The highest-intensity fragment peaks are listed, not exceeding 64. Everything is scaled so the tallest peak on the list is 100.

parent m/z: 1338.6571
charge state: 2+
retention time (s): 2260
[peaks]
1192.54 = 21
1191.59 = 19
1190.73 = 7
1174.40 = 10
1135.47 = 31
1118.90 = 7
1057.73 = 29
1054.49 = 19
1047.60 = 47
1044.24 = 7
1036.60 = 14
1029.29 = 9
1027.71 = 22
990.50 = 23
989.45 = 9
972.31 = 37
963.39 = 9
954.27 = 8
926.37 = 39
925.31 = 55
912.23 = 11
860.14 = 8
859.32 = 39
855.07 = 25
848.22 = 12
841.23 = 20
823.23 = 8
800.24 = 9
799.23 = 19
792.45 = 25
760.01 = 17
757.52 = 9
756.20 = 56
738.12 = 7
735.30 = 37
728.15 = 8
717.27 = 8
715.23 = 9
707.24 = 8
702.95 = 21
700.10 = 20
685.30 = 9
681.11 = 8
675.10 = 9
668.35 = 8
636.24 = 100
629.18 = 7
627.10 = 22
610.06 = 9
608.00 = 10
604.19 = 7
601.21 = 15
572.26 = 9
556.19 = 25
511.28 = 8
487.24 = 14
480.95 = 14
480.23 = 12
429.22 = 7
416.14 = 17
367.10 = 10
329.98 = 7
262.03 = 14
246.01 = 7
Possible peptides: {"NM(+15.99)TSIHVIDC(+57.02)IGQHEPINNAGIAR": "99%"}
Modified residues: oxidation on M2 and carbamidomethylation on C10
Molecular formula: C111H182N36O37S2
Intensity explained: 27%
Measured neutral mass: 2675.300 Da
Order not shown by the fragments: N1-M2, T3-I5, D9-Q13, P16-I17, G21-I22, A23-R24
Explained peaks: 246.01 y2 | 416.14 y4 | 487.24 y5 | 601.21 y6 | 715.23 y7 | 925.31 y9 | 1054.49 y10 | 1191.59 y11 | 1057.73 y19++ | 262.03 b2 | 700.10 b6 | 799.23 b7 | 912.23 b8 | 1174.40 y11-NH3 | 800.24 b7 M+1 | 926.37 y9 M+1

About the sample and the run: The sample under study is from Bacillus subtilis subsp. subtilis NCIB 3610 = ATCC 6051 = DSM 10. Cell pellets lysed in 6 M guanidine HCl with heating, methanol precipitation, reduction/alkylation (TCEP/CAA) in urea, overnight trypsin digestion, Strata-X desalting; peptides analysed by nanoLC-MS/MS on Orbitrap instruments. Sample conditions: strain: NCIB 3610; material: pellicle biofilm cells; time: 32 h. Digestion enzyme: trypsin. Fragmentation = HCD. Low-resolution MS/MS; allow 0.5 m/z on fragment masses.